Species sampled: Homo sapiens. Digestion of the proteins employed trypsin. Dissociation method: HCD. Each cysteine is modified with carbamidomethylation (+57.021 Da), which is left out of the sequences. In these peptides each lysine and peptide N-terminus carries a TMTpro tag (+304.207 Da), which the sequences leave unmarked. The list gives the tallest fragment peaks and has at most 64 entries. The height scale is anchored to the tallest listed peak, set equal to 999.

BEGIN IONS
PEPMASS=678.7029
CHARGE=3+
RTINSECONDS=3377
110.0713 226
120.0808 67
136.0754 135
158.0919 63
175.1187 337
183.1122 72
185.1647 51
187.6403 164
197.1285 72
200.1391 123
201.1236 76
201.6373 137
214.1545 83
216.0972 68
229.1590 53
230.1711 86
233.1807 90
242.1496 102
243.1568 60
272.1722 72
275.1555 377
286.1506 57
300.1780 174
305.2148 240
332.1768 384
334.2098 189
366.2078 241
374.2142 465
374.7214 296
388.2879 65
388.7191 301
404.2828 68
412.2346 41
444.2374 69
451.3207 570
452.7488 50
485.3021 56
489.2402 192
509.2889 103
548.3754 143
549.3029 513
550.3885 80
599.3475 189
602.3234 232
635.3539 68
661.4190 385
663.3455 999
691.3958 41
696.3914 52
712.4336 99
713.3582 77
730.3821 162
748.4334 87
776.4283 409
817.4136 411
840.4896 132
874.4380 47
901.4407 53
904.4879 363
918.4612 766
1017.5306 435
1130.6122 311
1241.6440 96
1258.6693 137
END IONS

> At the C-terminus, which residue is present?
R, that is, arginine.

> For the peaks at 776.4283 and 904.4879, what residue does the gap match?
gap=128.0596; residue=glutamine (Q); residue mass=128.0586

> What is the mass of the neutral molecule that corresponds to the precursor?
That works out to 2033.087 Da: (m/z − 1.00728) × 3.

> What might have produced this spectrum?
1) PM(ox)NIQLVTSQIDAQR: very high, 98%

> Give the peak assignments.
158.0919 = y1-NH3; 175.1187 = y1; 183.1122 = int. VT-H2O; 201.1236 = int. VT; 214.1545 = int. IQ-CO; 216.0972 = int. SQ; 242.1496 = int. IQ; 286.1506 = y2-NH3; 305.2148 = tag ion; 374.2142 = y3; 485.3021 = b2-CH4SO; 489.2402 = y4; 549.3029 = b2; 599.3475 = b3-CH4SO; 602.3234 = y5; 635.3539 = a3; 663.3455 = b3; 712.4336 = b4-CH4SO; 713.3582 = y6-NH3; 730.3821 = y6; 748.4334 = a4; 776.4283 = b4; 817.4136 = y7; 840.4896 = b5-CH4SO; 901.4407 = y8-NH3; 904.4879 = b5; 918.4612 = y8; 1017.5306 = y9; 1130.6122 = y10; 1241.6440 = y11-NH3; 1258.6693 = y11

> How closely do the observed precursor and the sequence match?
Compared with the calculated m/z (678.7039), the error amounts to -1.5 ppm.